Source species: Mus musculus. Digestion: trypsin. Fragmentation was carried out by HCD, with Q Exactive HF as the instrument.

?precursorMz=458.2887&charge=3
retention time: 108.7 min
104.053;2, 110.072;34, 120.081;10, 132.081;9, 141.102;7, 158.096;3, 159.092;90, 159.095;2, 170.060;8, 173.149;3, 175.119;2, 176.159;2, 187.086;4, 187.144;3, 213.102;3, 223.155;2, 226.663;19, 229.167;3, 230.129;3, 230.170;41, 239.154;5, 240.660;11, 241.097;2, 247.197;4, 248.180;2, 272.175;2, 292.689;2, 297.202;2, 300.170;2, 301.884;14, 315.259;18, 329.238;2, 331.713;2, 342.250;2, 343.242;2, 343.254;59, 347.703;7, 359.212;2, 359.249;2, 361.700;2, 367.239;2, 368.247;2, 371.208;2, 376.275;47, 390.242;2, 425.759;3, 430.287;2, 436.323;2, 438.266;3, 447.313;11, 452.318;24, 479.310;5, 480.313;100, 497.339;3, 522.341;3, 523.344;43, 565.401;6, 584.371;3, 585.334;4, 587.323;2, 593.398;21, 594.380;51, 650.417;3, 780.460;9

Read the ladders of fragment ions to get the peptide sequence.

The precursor at m/z 458.2887 with charge 3+ has a neutral mass of 1371.844 Da.

y ladder as read from the C-terminus, with water plus a proton (19.018) as the base:
y1 376.275: +357.257 = K(+229.16)
y2 523.344: +147.069 = F
y3 594.380: +71.036 = A
y4 780.460: +186.080 = W
From the last y ion to the intact peptide (MH+): 592.39 = residues left unassigned

b series read N-terminus first; origin at a proton (1.007):
b1 343.254: +342.247 = L/I with the terminal +229.16
b2 480.313: +137.059 = H
b3 593.398: +113.085 = L/I

It matches [+229.1629]-LHLWAFK[+229.1629], which is 1371.843 Da by calculation. The mass differences alone cannot distinguish L from I.

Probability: 0.99
Peak labels: y1 at 376.275, y2 at 523.344, y3 at 594.380, y4 at 780.460, b1 at 343.254, b2 at 480.313, b2++ at 240.660, b3 at 593.398, b3++ at 297.202, b4++ at 390.242, b5++ at 425.759, y1-NH3 at 359.249, a1 at 315.259, a2 at 452.318, a3 at 565.401, internal LW-CO at 272.175, internal LW at 300.170, internal LWA at 371.208, imm H at 110.072, imm F at 120.081, imm W at 159.092, intact tag at 230.170